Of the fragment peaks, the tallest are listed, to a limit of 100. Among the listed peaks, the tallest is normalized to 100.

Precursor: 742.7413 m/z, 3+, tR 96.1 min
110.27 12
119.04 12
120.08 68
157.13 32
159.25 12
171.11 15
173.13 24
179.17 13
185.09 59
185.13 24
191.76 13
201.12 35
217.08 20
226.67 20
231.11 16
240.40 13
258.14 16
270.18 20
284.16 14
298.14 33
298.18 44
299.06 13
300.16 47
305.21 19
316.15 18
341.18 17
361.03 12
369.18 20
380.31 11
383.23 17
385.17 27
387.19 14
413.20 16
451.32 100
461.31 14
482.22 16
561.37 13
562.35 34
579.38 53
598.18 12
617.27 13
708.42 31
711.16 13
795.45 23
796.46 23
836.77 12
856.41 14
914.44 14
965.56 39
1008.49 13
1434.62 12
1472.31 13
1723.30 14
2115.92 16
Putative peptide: (+42.01)-AALDSLSLFTSLGLSEQK(+304.21)
Confidence in the match: high
Elemental formula: C93[13C]7H165N21[15N]2O33 | Error: -4.3 ppm | Intensity explained: 67% | Bond coverage: 8 of 17 | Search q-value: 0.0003 | Protein: Glutamine--tRNA ligase (QARS1, P47897) | Species: Homo sapiens | Observed mass: 2225.202 Da
Fragment matches:
| m/z | ion |
|---|---|
| 120.08 | imm. F |
| 157.13 | int AL-28 |
| 171.11 | int LG |
| 173.13 | int SL-28 |
| 185.09 | b2 |
| 185.13 | int AL |
| 201.12 | int SL |
| 217.08 | int SE |
| 258.14 | int SLG |
| 270.18 | a3 |
| 298.14 | int LDS-18 |
| 298.18 | b3 |
| 300.16 | int ALD |
| 305.21 | whole tag |
| 316.15 | int LDS |
| 387.19 | int ALDS |
| 413.20 | b4 |
| 451.32 | y1 |
| 482.22 | b5-18 |
| 561.37 | y2-18 |
| 562.35 | y2-17 |
| 579.38 | y2 |
| 708.42 | y3 |
| 795.45 | y4 |
| 796.46 | y4+i |
| 965.56 | y6 |

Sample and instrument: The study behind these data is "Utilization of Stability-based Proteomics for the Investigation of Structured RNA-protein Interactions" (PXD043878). Sample: Homo sapiens. Proteins were proteolysed with trypsin. Which instrument and fragmentation? Orbitrap Exploris 480 and HCD.